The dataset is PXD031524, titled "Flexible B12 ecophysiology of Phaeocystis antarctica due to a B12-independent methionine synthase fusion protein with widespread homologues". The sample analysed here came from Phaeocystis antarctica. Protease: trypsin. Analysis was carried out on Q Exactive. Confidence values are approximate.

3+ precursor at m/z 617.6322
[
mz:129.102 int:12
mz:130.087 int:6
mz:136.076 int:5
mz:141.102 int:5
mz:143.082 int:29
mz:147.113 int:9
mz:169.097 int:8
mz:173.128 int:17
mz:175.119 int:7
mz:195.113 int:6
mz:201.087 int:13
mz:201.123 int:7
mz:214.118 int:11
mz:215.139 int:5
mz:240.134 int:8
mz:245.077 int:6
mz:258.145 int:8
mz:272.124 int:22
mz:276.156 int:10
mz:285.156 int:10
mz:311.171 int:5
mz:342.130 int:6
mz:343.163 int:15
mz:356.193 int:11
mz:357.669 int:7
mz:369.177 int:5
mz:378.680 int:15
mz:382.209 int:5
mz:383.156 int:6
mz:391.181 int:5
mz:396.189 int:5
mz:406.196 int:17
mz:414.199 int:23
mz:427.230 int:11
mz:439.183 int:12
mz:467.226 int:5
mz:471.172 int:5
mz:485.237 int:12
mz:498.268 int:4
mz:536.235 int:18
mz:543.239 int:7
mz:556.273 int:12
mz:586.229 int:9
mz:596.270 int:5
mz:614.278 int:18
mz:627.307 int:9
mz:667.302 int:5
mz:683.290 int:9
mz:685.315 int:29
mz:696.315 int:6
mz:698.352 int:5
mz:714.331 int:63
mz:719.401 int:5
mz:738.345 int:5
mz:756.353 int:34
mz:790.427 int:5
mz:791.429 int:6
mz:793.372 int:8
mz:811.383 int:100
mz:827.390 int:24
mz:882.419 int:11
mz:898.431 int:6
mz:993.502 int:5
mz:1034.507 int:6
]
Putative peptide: AAEAEAAAAAAAAPPPEDEK
Confidence: almost certain
Other candidates: none in contention
Chemical formula: C78H123N21O31 | Matched intensity: 73% | Cleavages seen: 15 of 19 | From protein: RRM domain-containing protein (PANT1444_LOCUS19668, A0A7S0I2A3) | Residues whose order the peaks leave open: E5-A6, P15-E17
Ion assignments: 129.10: y1-H2O | 130.09: y1-NH3 | 141.10: internal-AP-CO | 143.08: b2 | 147.11: y1 | 169.10: internal-AP | 195.11: internal-PP | 201.09: internal-AE | 214.12: internal-AAA | 240.13: internal-AAP | 245.08: internal-ED | 258.15: y2-H2O | 272.12: b3 | 276.16: y2 | 285.16: internal-AAAA | 311.17: internal-AAAP | 342.13: internal-PED | 343.16: b4 | 357.67: y6^2 | 391.18: y3 | 406.20: y7^2 | 439.18: internal-PPED | 471.17: internal-PEDE | 536.24: internal-PPPED | 543.24: b6 | 596.27: b7-H2O | 614.28: b7 | 667.30: b8-H2O | 685.32: b8 | 696.32: y6-H2O | 714.33: y6 | 738.35: b9-H2O | 756.35: b9 | 793.37: y7-H2O | 811.38: y7 | 827.39: b10 | 882.42: y8 | 898.43: b11